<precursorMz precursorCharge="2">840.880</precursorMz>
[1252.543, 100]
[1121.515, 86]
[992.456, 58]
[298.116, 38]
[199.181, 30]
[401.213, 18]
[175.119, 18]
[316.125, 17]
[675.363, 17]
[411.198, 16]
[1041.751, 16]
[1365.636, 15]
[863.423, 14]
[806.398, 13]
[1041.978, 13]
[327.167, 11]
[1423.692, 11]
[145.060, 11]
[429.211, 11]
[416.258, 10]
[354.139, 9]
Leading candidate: SGGGGLMEE[Carbamidomethyl]MNAMLAR
Confidence: uncertain, 50%
Other contenders: SGGGGLMEEM[Carbamidomethyl]NAMLAR - outside chance, 20%; something unlisted - outside chance, 30%
Same sequence; the site is what is uncertain.
Matched peaks (top candidate):
145.060: b2+
175.119: y1+
298.116: b5-H2O+
316.125: b5+
401.213: a6+
411.198: b6-H2O+
429.211: b6+
675.363: y6+
806.398: y7+
992.456: y8+
1121.515: y9+
1252.543: y10+
1365.636: y11+

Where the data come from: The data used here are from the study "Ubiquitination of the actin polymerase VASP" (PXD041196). The sample under study is from Homo sapiens. Myc-VASP immunoprecipitated from HEK293 cells, SDS-PAGE band excised, reduced, alkylated, in-gel digested with ArgC or trypsin, C18 desalted; Easy nLC 1200 with PepMap C18, 45 min gradient, Q Exactive HF DDA top15 HCD. For digestion, trypsin was used. Fragment spectra were generated by HCD and measured on Q Exactive HF.